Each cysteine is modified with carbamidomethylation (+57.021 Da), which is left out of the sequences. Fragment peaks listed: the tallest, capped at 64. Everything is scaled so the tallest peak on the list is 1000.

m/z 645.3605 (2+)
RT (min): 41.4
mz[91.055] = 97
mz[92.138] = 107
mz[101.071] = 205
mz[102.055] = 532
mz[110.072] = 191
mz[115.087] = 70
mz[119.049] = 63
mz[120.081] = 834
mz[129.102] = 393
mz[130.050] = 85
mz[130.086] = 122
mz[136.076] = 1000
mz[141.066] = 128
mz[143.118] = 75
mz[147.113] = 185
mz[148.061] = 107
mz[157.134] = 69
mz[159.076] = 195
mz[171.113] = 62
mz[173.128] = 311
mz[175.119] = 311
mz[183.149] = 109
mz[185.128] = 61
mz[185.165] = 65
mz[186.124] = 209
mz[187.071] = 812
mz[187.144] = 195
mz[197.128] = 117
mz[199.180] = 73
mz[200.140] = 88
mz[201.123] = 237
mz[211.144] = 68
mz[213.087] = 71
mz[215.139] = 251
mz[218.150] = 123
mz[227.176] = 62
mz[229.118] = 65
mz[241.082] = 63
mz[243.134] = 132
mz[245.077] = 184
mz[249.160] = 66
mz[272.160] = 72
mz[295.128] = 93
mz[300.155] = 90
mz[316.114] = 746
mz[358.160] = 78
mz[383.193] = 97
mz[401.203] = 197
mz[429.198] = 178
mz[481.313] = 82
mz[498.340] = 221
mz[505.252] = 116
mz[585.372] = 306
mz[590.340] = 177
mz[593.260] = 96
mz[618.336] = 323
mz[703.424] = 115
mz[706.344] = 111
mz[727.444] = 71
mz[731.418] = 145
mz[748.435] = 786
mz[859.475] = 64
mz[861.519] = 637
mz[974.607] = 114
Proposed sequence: ADEILYSPLIR - 0.99
Calculated mass: 1288.7027 Da
Intensity explained: 54%
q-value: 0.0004
Order not fixed by the main ion series: A1-D2, P8-I10
Annotated peaks: 175.12 y(1), 498.34 y(4), 585.37 y(5), 748.44 y(6), 861.52 y(7), 974.61 y(8), 187.07 b(2), 316.11 b(3), 429.20 b(4), 481.31 y(4)-17, 159.08 a(2), 401.20 a(4), 183.15 int(PL-28), 199.18 int(IL-28), 211.14 int(PL), 215.14 int(EI-28), 227.18 int(IL), 243.13 int(EI), 245.08 int(DE), 358.16 int(DEI), 102.06 E immonium, 136.08 Y immonium

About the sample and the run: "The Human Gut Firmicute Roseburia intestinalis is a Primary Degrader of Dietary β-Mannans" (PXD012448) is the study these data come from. The sample was prepared from Roseburia intestinalis L1-82. Conditions of this sample: strain: L1-82; genome: PRJNA30005; medium: YCFA with 0.5% acetylated galactoglucomannan; time: mid-exponential phase. The digesting enzyme was trypsin. Acquired on Q Exactive with HCD.